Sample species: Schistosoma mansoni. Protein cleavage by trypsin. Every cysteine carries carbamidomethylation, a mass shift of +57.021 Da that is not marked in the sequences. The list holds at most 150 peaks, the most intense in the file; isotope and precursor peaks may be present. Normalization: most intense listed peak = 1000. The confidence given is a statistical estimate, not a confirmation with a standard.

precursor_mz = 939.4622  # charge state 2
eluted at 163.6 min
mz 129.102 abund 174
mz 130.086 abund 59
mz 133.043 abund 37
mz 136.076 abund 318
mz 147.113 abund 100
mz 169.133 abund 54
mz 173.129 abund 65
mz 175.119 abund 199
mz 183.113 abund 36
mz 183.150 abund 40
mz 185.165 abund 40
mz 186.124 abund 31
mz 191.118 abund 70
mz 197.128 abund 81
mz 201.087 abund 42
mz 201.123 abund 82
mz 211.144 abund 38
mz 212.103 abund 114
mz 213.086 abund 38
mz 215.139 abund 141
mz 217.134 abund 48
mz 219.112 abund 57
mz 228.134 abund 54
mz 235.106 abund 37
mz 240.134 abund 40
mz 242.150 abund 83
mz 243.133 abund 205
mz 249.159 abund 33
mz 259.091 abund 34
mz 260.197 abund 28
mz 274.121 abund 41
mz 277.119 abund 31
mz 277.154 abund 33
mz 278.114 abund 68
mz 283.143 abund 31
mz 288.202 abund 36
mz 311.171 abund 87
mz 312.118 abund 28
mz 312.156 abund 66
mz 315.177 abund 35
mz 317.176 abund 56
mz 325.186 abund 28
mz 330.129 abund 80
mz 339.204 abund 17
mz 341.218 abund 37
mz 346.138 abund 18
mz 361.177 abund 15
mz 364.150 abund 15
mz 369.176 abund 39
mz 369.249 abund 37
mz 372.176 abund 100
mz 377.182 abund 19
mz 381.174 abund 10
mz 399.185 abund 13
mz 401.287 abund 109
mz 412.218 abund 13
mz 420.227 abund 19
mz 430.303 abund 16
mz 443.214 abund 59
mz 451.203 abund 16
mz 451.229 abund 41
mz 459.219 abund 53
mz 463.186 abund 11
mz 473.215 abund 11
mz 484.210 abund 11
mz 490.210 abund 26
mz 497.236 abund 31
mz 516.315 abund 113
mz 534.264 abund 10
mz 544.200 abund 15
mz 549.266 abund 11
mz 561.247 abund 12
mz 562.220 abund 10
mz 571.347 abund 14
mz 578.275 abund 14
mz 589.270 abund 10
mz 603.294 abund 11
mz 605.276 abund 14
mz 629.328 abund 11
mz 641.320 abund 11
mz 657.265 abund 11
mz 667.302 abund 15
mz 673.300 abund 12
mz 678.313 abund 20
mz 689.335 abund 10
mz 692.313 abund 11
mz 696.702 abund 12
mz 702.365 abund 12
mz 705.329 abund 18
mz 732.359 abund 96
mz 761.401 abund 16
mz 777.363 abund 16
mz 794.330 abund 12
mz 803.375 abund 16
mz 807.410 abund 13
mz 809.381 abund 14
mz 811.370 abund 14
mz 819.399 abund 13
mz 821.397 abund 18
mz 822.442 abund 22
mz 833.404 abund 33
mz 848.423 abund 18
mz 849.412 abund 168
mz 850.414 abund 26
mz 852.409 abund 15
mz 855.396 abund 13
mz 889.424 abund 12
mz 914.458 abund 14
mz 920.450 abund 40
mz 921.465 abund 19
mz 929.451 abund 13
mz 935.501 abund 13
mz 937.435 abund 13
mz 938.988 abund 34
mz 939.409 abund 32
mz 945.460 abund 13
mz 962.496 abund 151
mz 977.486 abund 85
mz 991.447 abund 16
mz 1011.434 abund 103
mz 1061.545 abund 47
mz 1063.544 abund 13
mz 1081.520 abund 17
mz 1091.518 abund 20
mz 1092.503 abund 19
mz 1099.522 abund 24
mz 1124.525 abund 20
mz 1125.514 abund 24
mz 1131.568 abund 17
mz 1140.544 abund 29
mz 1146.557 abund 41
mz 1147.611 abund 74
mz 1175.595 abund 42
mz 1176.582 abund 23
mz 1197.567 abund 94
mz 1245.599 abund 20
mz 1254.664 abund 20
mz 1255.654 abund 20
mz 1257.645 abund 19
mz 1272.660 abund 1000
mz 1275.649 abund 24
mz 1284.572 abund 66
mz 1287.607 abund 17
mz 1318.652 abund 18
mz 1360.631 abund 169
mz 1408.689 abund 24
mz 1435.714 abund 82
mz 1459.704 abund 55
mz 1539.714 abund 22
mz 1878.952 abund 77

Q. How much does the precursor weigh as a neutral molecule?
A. 1876.910 Da; that is (m/z − 1.00728) times 2.

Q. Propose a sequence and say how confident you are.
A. LEEAYPNVLSMDDLIR, 90%

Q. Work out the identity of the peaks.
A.
| m/z | ion |
|---|---|
| 1272.660 | y11+ |
| 136.076 | Y immonium |
| 243.133 | b2+ |
| 175.119 | y1+ |
| 849.412 | y7+ |
| 962.496 | y8+ |
| 215.139 | a2+ |
| 212.103 | int. PN |
| 516.315 | y4+ |
| 401.287 | y3+ |
| 372.176 | b3+ |
| 311.171 | int. PNV |
| 1435.714 | y12+ |
| 201.123 | int. LS |
| 330.129 | int. EEA |
| 173.129 | int. LS-CO |
| 443.214 | b4+ |
| 201.087 | int. EA |
| 235.106 | int. AY |
| 288.202 | y2+ |
| 183.113 | int. LS-H2O |
| 259.091 | int. EE |
| 312.118 | int. EEA-H2O |
| 850.414 | y7+ isotope |
| 1099.522 | b10-NH3+ |
| 346.138 | int. EAY-H2O |
| 364.150 | int. EAY |

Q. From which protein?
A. Nucleoside phosphorylase domain-containing protein (A0A5K4EFX3), residues 180 to 195; number of other genes with the same peptide: 1.